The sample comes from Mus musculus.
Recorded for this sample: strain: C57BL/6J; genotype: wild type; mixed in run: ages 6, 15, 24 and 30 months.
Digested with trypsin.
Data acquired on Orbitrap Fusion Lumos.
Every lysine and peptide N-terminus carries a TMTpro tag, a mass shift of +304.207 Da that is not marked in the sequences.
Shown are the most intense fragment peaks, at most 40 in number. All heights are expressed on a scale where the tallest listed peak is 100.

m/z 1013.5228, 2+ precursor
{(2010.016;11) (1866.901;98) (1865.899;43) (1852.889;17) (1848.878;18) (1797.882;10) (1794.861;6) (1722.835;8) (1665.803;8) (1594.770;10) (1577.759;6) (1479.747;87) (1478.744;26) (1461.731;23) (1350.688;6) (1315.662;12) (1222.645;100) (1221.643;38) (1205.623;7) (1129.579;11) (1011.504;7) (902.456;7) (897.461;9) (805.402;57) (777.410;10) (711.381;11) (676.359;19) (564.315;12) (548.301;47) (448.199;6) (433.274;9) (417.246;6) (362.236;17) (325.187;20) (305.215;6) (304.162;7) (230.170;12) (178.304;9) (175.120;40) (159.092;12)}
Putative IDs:
  GADQEPLNWFFIER, almost certain, 99%
Modified residues: only the fixed ones
Elemental formula: C88[13C]7H137N21[15N]2O26
Error: +1.5 ppm
Share of listed intensity explained: 46%
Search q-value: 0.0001
Taxon: Mus musculus
Precursor neutral mass: 2025.031 Da
Peak labels: 159.092: imm W, 175.120: y1, 304.162: y2, 305.215: intact tag, 325.187: internal-PLN, 362.236: b1, 417.246: y3, 433.274: b2, 448.199: internal-NWF, 548.301: b3, 564.315: y4, 676.359: b4, 711.381: y5, 777.410: a5, 805.402: b5, 897.461: y6, 902.456: b6, 1011.504: y7, 1129.579: b8, 1221.643: y9, 1315.662: b9, 1350.688: y10, 1478.744: y11